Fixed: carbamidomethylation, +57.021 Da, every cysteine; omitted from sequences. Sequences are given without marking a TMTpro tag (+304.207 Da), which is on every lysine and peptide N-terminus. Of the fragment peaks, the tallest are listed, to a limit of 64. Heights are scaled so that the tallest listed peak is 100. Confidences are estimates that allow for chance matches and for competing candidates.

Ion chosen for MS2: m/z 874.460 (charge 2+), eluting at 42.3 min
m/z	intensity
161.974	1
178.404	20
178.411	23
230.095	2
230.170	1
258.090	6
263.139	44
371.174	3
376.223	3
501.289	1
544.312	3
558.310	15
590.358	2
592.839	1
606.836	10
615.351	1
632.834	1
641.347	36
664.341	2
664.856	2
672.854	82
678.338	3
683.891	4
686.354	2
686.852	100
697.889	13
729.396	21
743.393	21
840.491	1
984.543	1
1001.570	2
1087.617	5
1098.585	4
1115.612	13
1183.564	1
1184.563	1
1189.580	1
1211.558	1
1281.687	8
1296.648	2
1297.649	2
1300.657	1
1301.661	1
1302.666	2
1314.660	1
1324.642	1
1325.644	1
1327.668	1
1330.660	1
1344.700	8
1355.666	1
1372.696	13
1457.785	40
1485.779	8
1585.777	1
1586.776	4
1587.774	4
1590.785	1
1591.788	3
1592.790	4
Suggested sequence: ERPGLGSNPCIPF (confidence 99%)
Molecular formula: C71[13C]7H123N19[15N]2O22S | Cleavages seen: 7 of 12 | From protein: Golgin subfamily A member 2 (GOLGA2, Q08379) | Position in protein: 975-987 | Taxon: Homo sapiens | Precursor neutral mass: 1746.905 Da | Order not fixed by the main ion series: P3-S7, P12-F13
Ion assignments: {"230.095": "int(PC-CO)", "258.090": "int(PC)", "263.139": "y2", "371.174": "int(PCI)", "376.223": "y3", "501.289": "b7^2+", "558.310": "b8^2+", "590.358": "b2", "606.836": "b9^2+", "678.338": "b10-NH3^2+", "686.852": "b10^2+", "743.393": "b11^2+", "840.491": "b5-NH3", "984.543": "b7-NH3", "1001.570": "b7", "1087.617": "a8", "1098.585": "b8-NH3", "1115.612": "b8", "1296.648": "y12-H2O", "1297.649": "y12-H2O isotope", "1314.660": "y12", "1344.700": "a10", "1355.666": "b10-NH3", "1372.696": "b10", "1457.785": "a11", "1485.779": "b11"}

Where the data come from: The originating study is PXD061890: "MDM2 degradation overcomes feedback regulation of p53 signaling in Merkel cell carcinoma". The sample comes from Homo sapiens. Proteolytic enzyme: trypsin. Measured on Orbitrap Fusion Lumos (HCD).